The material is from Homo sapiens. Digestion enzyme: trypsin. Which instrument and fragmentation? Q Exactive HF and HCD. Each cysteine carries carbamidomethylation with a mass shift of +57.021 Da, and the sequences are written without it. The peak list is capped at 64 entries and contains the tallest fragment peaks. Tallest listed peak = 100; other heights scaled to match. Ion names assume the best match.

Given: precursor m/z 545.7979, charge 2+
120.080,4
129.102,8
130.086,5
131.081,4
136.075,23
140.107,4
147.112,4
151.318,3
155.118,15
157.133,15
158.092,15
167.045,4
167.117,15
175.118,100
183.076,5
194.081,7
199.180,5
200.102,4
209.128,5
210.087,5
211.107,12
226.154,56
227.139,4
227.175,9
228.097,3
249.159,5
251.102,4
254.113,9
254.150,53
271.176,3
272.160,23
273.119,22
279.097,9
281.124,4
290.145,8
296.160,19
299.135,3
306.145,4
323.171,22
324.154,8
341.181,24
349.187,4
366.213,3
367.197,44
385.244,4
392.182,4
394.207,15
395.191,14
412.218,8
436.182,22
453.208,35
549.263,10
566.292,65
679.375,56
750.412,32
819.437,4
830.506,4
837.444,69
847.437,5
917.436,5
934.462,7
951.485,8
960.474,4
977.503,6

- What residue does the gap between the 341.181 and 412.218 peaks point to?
  Peak-to-peak difference 71.037; matches alanine (A), residue mass 71.037.

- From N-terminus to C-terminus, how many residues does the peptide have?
  Peptide length = 9 residues.

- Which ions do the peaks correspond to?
  136.08 = immonium Y | 140.11 = b1 | 158.09 = y1-NH3 | 175.12 = y1 | 199.18 = internal II-CO | 226.15 = a2 | 227.18 = internal II | 251.10 = internal YD-CO | 254.15 = b2 | 272.16 = internal SAI | 273.12 = y2-NH3 | 279.10 = internal YD | 290.15 = y2 | 323.17 = b3-H2O | 324.15 = b3-NH3 | 341.18 = b3 | 367.20 = y6-NH3++ | 385.24 = internal SAII | 392.18 = internal IYD | 394.21 = b4-H2O | 395.19 = b4-NH3 | 412.22 = b4 | 436.18 = y3-NH3 | 453.21 = y3 | 549.26 = y4-NH3 | 566.29 = y4 | 679.38 = y5 | 750.41 = y6 | 819.44 = y7-H2O | 837.44 = y7 | 934.46 = y8-NH3 | 951.49 = y8

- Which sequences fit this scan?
  - [Delta:H(2)C(2)]-LNSAIIYDR: probable

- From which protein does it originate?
  Ribonucleoside-diphosphate reductase large subunit (RRM1, P23921), residues 131 to 139.